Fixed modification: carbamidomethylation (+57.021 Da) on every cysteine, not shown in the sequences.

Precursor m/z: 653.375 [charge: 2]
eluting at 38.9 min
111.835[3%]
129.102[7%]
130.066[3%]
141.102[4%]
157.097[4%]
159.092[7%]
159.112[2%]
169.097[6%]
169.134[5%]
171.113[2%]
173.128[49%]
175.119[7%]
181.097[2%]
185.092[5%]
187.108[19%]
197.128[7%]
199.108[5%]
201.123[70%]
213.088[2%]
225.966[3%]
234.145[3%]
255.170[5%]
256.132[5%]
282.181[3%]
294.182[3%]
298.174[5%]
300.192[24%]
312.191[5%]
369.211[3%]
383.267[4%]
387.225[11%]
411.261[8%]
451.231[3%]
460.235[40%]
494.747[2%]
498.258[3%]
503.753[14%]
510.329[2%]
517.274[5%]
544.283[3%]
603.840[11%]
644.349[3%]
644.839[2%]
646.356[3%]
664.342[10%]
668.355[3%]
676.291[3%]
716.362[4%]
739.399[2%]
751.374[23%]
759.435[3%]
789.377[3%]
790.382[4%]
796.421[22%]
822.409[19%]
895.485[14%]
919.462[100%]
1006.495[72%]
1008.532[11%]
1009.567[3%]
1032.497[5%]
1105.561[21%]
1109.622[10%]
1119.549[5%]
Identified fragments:
129.102	y1-H2O
169.134	a2
197.128	b2
234.145	y2
298.174	b3
383.267	a4
411.261	b4
498.258	y4
510.329	b5
603.840	y12++
668.355	y6
739.399	y7
796.421	y8
895.485	y9
1109.622	y11
Possible sequences:
1) VPTLVGAAVTYSK	90%
Modified residues: none
Molecular formula: C60H100N14O18
Backbone bonds with an ion: 9 of 12
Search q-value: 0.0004
Measured neutral mass: 1304.735 Da

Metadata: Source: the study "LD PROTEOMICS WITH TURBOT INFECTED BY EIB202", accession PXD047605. This one is from Scophthalmus maximus. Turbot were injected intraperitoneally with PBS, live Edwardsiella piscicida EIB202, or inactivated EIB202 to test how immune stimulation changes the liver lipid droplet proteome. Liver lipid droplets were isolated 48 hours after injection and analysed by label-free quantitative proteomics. Experimental condition: material: liver lipid droplets; time: 48 hours post-injection; treatment: PBS injection (control). Digestion enzyme: trypsin. Precursors were fragmented using HCD; instrument: Q Exactive HF.